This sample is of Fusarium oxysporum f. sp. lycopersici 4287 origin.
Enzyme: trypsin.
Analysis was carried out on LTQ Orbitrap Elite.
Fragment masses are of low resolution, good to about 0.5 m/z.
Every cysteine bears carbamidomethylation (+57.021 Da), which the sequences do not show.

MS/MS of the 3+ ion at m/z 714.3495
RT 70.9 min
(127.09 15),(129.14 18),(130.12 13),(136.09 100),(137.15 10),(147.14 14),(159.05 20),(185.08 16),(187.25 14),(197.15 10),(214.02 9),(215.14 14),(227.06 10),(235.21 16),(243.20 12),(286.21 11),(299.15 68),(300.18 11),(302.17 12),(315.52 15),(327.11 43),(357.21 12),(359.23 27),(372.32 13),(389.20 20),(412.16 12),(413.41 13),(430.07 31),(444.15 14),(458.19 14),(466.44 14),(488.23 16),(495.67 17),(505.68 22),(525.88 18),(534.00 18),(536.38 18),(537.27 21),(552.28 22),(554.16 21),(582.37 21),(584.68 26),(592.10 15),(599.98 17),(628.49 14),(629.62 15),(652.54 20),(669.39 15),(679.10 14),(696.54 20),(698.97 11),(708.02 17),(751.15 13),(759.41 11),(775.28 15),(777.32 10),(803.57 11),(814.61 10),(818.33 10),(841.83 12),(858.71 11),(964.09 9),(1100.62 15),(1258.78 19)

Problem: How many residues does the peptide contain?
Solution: Its length is 18 residues.

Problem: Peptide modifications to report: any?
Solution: No modification to report.

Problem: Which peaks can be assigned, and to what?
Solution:
y1	147.14
y3	389.20
y4	488.23
y6	814.61
y9	1100.62
y11	1258.78
y13²⁺	708.02
y15²⁺	858.71
b2	327.11
b14-H2O²⁺	818.33
a2	299.15
imm. Y	136.09
imm. W	159.05

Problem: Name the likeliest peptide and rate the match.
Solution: YYVWDGVGTSAQYYVNKK
Confidence in the match: 0.99
Other contenders: n/a

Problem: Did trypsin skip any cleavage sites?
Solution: Count: 1. Location: after K17.

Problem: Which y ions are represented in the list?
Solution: y1, y3, y4, y6, y9, y11, y13 and y15.

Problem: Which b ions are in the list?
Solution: b2.